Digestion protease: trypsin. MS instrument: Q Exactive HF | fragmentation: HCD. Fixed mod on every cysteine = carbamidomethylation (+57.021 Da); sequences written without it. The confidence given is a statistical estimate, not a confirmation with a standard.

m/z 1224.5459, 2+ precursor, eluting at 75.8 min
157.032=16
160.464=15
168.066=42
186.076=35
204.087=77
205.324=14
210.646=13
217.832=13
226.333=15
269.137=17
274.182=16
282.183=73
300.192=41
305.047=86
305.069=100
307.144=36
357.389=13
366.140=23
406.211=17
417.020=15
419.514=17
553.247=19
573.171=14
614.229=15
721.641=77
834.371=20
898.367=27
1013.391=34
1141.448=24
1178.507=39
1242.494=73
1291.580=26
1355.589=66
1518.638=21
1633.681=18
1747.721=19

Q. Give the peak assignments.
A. y(2) +CK = 307.144, y(3) +V = 406.211, y(4) +M(ox) = 553.247, y(7) +SEE = 898.367, y(8) +D = 1013.391, y(9) +Q = 1141.448, y(10) +T = 1242.494, y(11) +L = 1355.589, y(12) +Y = 1518.638, y(14) +DN = 1747.721, b(3) +LSV = 300.192, y(7)-CH4SO = 834.371, y(10)-CH4SO = 1178.507, y(11)-CH4SO = 1291.580, b(3)-H2O = 282.183

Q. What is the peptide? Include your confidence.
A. LSVLCQDNYLTQDSEEM(ox)VCK
Assignment confidence: 99%

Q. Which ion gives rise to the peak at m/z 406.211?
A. The ion at m/z 406.211 is y(3), corresponding to the last 3 residues (VCK), charge 1+.

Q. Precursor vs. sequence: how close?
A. The mass error is +4.8 ppm, as the calculated m/z is 1224.5400.

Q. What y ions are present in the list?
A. y2, y3, y4, y7, y8, y9, y10, y11, y12 and y14.